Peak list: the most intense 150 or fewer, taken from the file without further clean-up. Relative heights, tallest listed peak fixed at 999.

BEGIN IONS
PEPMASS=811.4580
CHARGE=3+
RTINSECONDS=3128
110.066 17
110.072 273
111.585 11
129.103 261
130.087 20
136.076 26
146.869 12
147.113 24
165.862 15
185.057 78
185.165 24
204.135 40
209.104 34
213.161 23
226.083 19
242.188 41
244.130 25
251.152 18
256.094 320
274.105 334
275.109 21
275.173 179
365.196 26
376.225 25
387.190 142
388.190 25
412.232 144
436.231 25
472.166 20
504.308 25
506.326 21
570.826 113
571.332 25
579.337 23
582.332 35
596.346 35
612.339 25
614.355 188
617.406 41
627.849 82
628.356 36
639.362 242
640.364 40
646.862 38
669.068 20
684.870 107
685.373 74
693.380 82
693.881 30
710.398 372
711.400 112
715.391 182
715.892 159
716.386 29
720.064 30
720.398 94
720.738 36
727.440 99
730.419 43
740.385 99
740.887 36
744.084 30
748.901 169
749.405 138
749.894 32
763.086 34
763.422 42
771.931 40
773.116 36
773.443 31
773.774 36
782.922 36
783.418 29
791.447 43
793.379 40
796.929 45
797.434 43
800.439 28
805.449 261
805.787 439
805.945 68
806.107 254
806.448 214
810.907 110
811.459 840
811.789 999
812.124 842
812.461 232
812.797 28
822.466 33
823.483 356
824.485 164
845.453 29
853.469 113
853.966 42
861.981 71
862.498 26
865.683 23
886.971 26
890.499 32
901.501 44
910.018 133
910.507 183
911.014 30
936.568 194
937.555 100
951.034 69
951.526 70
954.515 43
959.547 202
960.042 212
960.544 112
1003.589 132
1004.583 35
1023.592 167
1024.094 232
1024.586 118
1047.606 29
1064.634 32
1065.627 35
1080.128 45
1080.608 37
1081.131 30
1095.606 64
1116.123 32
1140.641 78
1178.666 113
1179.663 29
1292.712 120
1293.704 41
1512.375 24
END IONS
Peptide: DSALKVLYLHNNQLLAGGLHAGK
Match confidence: secure
Calculated monoisotopic mass: 2431.3336 Da
Bond coverage: 21 of 22
Protein: Interleukin-36 receptor antagonist protein (IL36RN, Q9UBH0)
Neutral mass: 2431.352 Da
Ions assigned:
imm H 110.072
y1-H2O 129.103
y1-NH3 130.087
imm Y 136.076
y1 147.113
b2-H2O 185.057
int. VL-CO 185.165
y2 204.135
int. HA 209.104
int. VL 213.161
int. LK 242.188
int. LH 251.152
b3-H2O 256.094
b3 274.105
b3 13C 275.109
y3 275.173
int. LHN 365.196
int. VLY 376.225
b4 387.190
b4 13C 388.190
y4 412.232
b10 2+ 570.826
b10 2+ 13C 571.332
y6 582.332
b6-H2O 596.346
b6 614.355
b11 2+ 627.849
b11 2+ 13C 628.356
y7 639.362
y7 13C 640.364
y13 2+ 646.862
b12 2+ 684.870
b12 2+ 13C 685.373
y8-NH3 693.380
y8 710.398
y8 13C 711.400
y14 2+ 715.391
y14 2+ 13C 715.892
b7 727.440
b13-NH3 2+ 740.385
b13-NH3 2+ 13C 740.887
b13 2+ 748.901
b13 2+ 13C 749.405
y15 2+ 771.931
y22 3+ 773.116
b14-NH3 2+ 796.929
b14-NH3 2+ 13C 797.434
b14 2+ 805.449
parent-NH3 3+ 805.787
b14 2+ 13C 805.945
parent 3+ 811.459
parent 3+ 13C 811.789
parent 3+ 13C2 812.124
parent 3+ 13C3 812.461
y9 823.483
y9 13C 824.485
y16 2+ 853.469
y16 2+ 13C 853.966
b15 2+ 861.981
b8 890.499
y17-NH3 2+ 901.501
y17 2+ 910.018
y10 936.568
y18-NH3 2+ 951.034
b18 2+ 954.515
y18 2+ 959.547
y18 2+ 13C 960.042
y18 2+ 13C2 960.544
b9 1003.589
y19 2+ 1023.592
y19 2+ 13C 1024.094
y11-NH3 1047.606
y11 1064.634
y20 2+ 1080.128
b10 1140.641
y12 1178.666
y12 13C 1179.663
y13 1292.712

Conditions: The sample is from Homo sapiens. Protease for the digest: trypsin. Acquired with HCD fragmentation.